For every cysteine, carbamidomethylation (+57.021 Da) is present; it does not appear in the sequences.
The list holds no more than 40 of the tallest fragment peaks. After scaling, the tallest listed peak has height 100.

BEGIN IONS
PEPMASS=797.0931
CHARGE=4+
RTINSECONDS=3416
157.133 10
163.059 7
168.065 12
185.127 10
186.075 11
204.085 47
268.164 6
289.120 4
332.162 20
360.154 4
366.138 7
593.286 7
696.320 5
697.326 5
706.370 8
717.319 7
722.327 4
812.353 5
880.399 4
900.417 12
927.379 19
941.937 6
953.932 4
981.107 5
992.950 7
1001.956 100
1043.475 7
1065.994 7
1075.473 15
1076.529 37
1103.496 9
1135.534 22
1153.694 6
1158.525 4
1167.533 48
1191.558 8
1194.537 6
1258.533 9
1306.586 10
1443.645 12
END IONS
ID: ALM(ox)PFDSLHDDPCLLTNR, glycosylated (about 1054 Da of glycan, composition uncertain), fairly high
Peak annotations: 900.417 y15++ | 185.127 b2 | 332.162 b3 | 1258.533 b11 | 268.164 b3-CH4SO | 1194.537 b11-CH4SO | 157.133 a2 | 168.065 oxonium HexNAc-2H2O | 186.075 oxonium HexNAc-H2O | 204.085 oxonium HexNAc | 366.138 oxonium HexHexNAc | 1065.994 Y0++ | 1167.533 Y1++ | 360.154 internal-PFD | 697.326 internal-PFDSLH

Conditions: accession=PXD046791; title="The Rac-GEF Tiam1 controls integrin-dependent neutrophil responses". Organism(s): Mus musculus. Sample conditions: material: neutrophils; treatment: fMLP; bait GST-Rac1-G15A; extract: GST-Rac1-G15A pull-down, high-pH reversed-phase fractions. The protease used was trypsin. Acquired on Orbitrap Fusion Lumos with HCD.